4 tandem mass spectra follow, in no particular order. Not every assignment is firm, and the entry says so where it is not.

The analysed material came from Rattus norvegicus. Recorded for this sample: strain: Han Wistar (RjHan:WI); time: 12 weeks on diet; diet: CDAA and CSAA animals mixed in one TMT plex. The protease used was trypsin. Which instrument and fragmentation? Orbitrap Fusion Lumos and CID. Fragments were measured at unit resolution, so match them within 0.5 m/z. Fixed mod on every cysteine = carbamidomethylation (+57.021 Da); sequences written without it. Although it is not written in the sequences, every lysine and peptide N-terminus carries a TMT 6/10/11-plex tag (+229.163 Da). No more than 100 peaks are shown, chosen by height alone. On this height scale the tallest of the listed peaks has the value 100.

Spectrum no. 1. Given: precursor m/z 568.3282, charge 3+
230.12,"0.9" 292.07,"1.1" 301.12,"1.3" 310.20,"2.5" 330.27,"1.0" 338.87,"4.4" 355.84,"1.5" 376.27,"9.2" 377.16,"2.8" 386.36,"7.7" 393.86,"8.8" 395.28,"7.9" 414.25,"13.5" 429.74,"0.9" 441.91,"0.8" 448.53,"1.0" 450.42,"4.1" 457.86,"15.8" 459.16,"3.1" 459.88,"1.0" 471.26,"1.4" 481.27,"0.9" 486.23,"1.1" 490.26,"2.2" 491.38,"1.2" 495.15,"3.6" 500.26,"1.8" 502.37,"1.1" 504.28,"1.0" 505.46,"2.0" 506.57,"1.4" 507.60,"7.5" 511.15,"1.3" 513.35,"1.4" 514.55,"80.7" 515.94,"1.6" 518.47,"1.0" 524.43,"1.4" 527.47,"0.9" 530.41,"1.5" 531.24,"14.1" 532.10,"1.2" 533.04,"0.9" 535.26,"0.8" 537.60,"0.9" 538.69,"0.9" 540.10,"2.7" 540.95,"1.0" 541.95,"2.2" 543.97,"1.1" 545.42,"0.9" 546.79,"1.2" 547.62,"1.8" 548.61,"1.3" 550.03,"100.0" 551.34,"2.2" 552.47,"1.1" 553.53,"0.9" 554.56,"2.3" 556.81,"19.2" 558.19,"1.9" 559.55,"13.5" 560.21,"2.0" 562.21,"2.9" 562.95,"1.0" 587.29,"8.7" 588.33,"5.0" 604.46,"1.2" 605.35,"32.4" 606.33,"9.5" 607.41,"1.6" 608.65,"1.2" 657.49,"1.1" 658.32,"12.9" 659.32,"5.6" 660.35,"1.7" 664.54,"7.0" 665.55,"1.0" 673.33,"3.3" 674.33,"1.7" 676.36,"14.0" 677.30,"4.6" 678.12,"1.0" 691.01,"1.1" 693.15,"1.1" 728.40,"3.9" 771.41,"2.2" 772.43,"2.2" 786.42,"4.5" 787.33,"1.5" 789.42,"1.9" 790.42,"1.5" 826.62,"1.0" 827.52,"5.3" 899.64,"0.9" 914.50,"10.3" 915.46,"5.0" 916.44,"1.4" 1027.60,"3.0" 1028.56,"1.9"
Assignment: SLQDLQLAN[Deamidated]NK (favoured, 65%) or SLQDLQLANN[Deamidated]K (outside chance, 35%)
Same sequence; the site is what is uncertain.
What each peak is (best match):
m/z 550.03: b_8++
m/z 514.55: b_7++
m/z 605.35: y_3
m/z 457.86: b_6++
m/z 676.36: y_4
m/z 658.32: y_4-H2O
m/z 914.50: b_6
m/z 606.33: y_3 iso1
m/z 376.27: y_1
m/z 393.86: b_5++
m/z 587.29: y_3-H2O
m/z 395.28: y_5++
m/z 664.54: b_10++
m/z 915.46: b_6 iso1
m/z 677.30: y_4 iso1
m/z 786.42: b_5
m/z 338.87: y_4++
m/z 673.33: b_4
m/z 459.16: y_6++
m/z 1027.60: b_7
m/z 377.16: y_1 iso1
m/z 490.26: y_2
m/z 1028.56: b_7 iso1
m/z 674.33: b_4 iso1
m/z 787.33: b_5 iso1

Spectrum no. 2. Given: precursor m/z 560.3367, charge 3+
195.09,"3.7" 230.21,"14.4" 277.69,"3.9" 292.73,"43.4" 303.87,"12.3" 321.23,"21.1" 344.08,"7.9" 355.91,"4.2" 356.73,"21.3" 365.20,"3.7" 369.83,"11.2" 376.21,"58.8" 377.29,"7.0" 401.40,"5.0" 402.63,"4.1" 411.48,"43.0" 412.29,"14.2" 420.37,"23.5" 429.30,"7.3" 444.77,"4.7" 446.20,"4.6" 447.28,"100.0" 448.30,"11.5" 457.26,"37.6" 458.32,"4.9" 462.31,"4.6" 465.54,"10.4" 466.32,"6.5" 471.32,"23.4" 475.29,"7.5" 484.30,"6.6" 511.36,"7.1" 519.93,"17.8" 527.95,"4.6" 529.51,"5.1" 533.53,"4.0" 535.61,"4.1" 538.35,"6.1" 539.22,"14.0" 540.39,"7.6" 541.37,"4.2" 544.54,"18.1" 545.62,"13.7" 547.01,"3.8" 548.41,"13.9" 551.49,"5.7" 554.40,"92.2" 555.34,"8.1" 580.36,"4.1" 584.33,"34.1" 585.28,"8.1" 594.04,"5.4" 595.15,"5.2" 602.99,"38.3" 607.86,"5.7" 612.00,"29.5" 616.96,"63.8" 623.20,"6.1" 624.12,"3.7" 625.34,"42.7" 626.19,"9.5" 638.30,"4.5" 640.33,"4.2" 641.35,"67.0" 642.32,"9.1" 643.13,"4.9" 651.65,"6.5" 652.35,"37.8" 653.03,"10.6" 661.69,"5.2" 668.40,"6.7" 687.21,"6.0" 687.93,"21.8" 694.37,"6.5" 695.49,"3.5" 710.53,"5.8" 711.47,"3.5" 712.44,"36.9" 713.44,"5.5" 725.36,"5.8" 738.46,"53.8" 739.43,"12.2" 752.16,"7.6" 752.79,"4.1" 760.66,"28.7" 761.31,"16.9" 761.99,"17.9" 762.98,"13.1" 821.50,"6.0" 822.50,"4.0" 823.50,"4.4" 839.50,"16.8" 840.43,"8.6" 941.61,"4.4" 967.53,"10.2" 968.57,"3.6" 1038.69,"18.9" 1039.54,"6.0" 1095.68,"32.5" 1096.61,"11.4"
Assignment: NIPAITQAGHAK (secure, 99%)
What each peak is:
m/z 447.28: y_2
m/z 641.35: y_4
m/z 616.96: b_10++
m/z 376.21: y_1
m/z 738.46: b_5
m/z 292.73: y_3++
m/z 411.48: b_6-H2O++
m/z 625.34: b_4
m/z 652.35: b_11++
m/z 457.26: b_2
m/z 712.44: y_5
m/z 584.33: y_3
m/z 1095.68: b_9
m/z 612.00: y_10++
m/z 420.37: b_6++
m/z 471.32: y_7++
m/z 356.73: y_5++
m/z 321.23: y_4++
m/z 1038.69: b_8
m/z 519.93: b_8++
m/z 839.50: b_6
m/z 548.41: b_9++
m/z 739.43: b_5 iso1
m/z 448.30: y_2 iso1
m/z 1096.61: b_9 iso1
m/z 967.53: b_7
m/z 626.19: b_4 iso1
m/z 642.32: y_4 iso1
m/z 585.28: y_3 iso1
m/z 377.29: y_1 iso1
m/z 668.40: y_11++
m/z 484.30: b_7++
m/z 694.37: y_5-H2O
m/z 1039.54: b_8 iso1
m/z 821.50: b_6-H2O
m/z 713.44: y_5 iso1
m/z 458.32: b_2 iso1
m/z 527.95: y_8++
m/z 941.61: y_7
m/z 968.57: b_7 iso1
m/z 695.49: y_5-H2O iso1

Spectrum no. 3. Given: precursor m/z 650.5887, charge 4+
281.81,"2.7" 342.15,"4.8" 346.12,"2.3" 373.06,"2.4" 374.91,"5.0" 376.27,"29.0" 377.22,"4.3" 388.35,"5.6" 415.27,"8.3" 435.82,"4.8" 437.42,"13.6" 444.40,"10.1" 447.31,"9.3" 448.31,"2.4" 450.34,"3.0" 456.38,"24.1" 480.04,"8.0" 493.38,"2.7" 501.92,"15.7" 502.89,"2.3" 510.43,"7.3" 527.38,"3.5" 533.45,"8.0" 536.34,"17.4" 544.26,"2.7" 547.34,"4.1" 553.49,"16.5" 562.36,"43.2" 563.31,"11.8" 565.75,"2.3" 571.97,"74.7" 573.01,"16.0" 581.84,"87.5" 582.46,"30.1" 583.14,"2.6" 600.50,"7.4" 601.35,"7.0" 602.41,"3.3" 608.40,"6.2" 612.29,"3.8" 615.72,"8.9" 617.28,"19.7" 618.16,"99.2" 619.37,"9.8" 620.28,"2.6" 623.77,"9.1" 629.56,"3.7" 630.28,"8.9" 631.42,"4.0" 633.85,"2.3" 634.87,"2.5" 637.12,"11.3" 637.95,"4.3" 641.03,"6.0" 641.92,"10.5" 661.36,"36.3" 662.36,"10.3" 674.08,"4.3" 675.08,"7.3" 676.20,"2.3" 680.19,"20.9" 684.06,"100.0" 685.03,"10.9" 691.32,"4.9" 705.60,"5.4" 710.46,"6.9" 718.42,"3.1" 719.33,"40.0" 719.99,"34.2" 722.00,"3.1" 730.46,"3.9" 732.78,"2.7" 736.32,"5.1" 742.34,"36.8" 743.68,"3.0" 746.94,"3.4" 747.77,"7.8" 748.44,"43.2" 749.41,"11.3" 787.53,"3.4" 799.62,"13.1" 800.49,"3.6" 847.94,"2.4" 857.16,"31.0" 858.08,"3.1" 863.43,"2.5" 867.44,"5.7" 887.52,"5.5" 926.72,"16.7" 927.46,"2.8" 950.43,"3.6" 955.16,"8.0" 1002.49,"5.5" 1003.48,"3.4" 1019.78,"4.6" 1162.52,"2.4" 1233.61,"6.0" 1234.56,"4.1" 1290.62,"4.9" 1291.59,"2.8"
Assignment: VFANPEDCAGFGKGEN[Deamidated]AK (probable, 95%)
What each peak is:
m/z 684.06: y_9++
m/z 581.84: y_7++ or b_8++
m/z 571.97: y_12+++
m/z 748.44: y_5
m/z 562.36: y_3
m/z 719.33: b_11++ or y_10++
m/z 661.36: b_4
m/z 857.16: y_12++
m/z 376.27: y_1
m/z 456.38: y_9+++
m/z 617.28: b_9++
m/z 926.72: b_13++
m/z 553.49: y_6++
m/z 501.92: b_7++
m/z 799.62: y_11++
m/z 563.31: y_3 iso1
m/z 749.41: y_5 iso1
m/z 662.36: b_4 iso1
m/z 444.40: b_6++
m/z 447.31: y_2
m/z 955.16: b_14++
m/z 1233.61: b_9
m/z 887.52: b_6
m/z 1002.49: b_7
m/z 1290.62: b_10
m/z 691.32: y_4
m/z 377.22: y_1 iso1
m/z 1234.56: b_9 iso1
m/z 547.34: b_3
m/z 1003.48: b_7 iso1
m/z 1291.59: b_10 iso1
m/z 1162.52: b_8

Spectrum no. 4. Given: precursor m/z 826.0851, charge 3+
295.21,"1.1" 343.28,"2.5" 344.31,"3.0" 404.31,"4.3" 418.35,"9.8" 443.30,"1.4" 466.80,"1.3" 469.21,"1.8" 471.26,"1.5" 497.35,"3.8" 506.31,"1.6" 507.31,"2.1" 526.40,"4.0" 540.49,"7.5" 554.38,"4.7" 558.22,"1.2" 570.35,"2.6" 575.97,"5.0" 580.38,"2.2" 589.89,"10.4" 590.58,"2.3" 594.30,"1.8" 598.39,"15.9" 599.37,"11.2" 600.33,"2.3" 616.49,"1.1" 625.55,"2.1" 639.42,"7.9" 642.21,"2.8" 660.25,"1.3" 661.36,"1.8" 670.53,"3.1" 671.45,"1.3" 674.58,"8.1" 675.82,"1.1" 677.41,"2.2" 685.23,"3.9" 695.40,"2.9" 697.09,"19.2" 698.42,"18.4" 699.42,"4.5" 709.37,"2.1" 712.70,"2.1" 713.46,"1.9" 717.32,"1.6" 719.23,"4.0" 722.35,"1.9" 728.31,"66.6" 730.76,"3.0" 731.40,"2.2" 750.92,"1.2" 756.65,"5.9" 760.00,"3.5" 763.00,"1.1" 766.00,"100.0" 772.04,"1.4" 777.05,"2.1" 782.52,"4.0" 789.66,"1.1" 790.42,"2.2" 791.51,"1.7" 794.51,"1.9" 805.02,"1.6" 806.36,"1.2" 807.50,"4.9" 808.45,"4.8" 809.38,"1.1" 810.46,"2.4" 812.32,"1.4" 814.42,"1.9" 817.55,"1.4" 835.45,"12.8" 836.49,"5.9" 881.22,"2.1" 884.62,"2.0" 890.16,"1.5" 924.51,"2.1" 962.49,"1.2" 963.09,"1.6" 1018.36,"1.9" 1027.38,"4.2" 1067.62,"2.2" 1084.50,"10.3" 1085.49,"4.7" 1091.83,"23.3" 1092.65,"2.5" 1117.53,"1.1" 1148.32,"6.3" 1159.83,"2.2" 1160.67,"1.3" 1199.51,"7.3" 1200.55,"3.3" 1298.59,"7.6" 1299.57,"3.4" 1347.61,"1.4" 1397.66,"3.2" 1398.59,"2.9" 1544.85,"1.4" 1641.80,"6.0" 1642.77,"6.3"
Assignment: LGAQVHPFVVDCSQREEIY (secure, 99%)
What each peak is:
m/z 766.00: b_18+++
m/z 728.31: b_17+++
m/z 1091.83: b_17++
m/z 697.09: b_11++
m/z 698.42: b_5
m/z 835.45: b_6
m/z 589.89: b_9++
m/z 1084.50: y_8
m/z 418.35: b_6++
m/z 639.42: b_10++
m/z 1298.59: y_10
m/z 540.49: b_8++
m/z 1199.51: y_9
m/z 1148.32: b_18++
m/z 1642.77: y_13 iso1
m/z 1641.80: y_13
m/z 836.49: b_6 iso1
m/z 807.50: a_6
m/z 1085.49: y_8 iso1
m/z 1299.57: y_10 iso1
m/z 1200.55: y_9 iso1
m/z 1397.66: y_11
m/z 1398.59: y_11 iso1
m/z 343.28: b_1
m/z 1067.62: y_18++
m/z 924.51: y_7
m/z 709.37: y_5
m/z 777.05: b_12++